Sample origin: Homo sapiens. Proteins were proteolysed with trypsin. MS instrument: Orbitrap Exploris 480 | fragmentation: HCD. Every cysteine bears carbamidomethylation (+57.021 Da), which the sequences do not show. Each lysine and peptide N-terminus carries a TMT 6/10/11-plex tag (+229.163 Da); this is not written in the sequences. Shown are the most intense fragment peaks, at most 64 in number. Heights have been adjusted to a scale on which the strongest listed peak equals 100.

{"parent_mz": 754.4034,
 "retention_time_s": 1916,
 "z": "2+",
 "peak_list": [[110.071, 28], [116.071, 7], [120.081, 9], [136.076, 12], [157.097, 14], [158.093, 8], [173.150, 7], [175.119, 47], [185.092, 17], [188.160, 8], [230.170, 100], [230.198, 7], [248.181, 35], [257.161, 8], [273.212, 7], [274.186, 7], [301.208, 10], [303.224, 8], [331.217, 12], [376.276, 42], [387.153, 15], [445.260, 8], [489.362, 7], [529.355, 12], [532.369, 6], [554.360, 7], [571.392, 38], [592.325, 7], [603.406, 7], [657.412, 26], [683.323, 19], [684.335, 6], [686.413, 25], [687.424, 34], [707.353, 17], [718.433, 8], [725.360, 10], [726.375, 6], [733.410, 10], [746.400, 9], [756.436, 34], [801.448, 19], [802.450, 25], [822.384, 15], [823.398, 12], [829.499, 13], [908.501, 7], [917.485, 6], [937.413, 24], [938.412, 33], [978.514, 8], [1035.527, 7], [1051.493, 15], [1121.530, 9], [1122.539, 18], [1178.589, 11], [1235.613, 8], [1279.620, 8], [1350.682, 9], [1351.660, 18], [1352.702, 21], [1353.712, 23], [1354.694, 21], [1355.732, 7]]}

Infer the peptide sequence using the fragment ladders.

The 2+ precursor at m/z 754.4034 corresponds to a neutral mass of 1506.792 Da.

The y series is read from the C-terminus and starts from water plus a proton (19.018):
y1 175.119: +156.101 = R
y2 274.186: +99.067 = V
y ion 571.392: +297.206 = an unassigned stretch
y ion 686.413: +115.021 = D
y ion 801.448: +115.035 = a mass that would fit D
The whole peptide (MH+) lies 706.35 above the last y ion, matching an unassigned stretch

b series read N-terminus first; origin at a proton (1.007):
b1 331.217: +330.210 = T with the terminal +229.16
b2 445.260: +114.043 = N
b3 592.325: +147.065 = F
b4 707.353: +115.028 = D
b5 822.384: +115.031 = a mass that would fit D
b6 937.413: +115.029 = D
b8 1121.530: +184.117 = a gap (could be A + L/I, in either order)
Final b -> MH+ less water: 368.26 = an unassigned stretch

Given the precursor mass, the b ion at 1121.530 and the y ion at 274.186 break bonds that are 113.09 apart: L/I

Reading, N- to C-terminus: TNFD{115.031}D{184.117}LVR (unresolved stretches are given as masses). Read L as L or I.

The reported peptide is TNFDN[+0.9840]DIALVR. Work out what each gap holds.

Gap 115.031 -> N[+0.9840] (115.027)
Gap 184.117 -> IA (184.121)
Total: 1506.788 Da calculated, 1506.792 Da from the precursor.

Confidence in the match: 99%
Fragment assignments: 120.08 -> imm(F) | 158.09 -> y1-NH3 | 175.12 -> y1 | 230.17 -> cleaved tag | 257.16 -> y2-NH3 | 274.19 -> y2 | 303.22 -> a1 | 331.22 -> b1 | 445.26 -> b2 | 554.36 -> y5-NH3 | 571.39 -> y5 | 592.33 -> b3 | 686.41 -> y6 | 707.35 -> b4 | 801.45 -> y7 | 822.38 -> b5 | 937.41 -> b6 | 1121.53 -> b8